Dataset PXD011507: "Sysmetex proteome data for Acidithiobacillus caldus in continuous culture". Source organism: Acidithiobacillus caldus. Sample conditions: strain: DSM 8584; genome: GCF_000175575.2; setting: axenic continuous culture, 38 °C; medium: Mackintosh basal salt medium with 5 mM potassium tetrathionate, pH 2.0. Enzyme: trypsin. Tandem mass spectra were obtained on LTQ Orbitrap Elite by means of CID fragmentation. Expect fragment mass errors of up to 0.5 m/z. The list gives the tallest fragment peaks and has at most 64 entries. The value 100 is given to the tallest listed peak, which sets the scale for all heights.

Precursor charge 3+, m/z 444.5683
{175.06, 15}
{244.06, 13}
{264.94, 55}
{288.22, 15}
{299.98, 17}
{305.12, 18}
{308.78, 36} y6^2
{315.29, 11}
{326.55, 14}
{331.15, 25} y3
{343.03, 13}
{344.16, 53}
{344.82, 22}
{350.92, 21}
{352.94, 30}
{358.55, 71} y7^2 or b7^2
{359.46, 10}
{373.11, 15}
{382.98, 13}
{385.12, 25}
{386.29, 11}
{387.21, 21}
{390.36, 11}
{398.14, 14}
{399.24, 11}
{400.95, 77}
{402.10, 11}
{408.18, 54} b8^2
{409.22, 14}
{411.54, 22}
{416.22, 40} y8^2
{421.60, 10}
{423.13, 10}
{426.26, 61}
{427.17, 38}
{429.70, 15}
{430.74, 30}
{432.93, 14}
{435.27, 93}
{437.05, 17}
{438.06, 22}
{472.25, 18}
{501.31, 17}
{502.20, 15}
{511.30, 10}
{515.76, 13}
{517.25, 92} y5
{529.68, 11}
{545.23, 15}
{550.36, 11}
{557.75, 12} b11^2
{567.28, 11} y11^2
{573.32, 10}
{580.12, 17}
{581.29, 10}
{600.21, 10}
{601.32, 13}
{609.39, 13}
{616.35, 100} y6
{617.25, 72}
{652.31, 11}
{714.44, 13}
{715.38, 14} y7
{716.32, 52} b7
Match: VVDGMDVVDAIAK, 99%
Molecular formula: C57H98N14O20S | Calculated mass: 1330.6803 Da | Error: +2.1 ppm | Bonds covered: 7 of 12 | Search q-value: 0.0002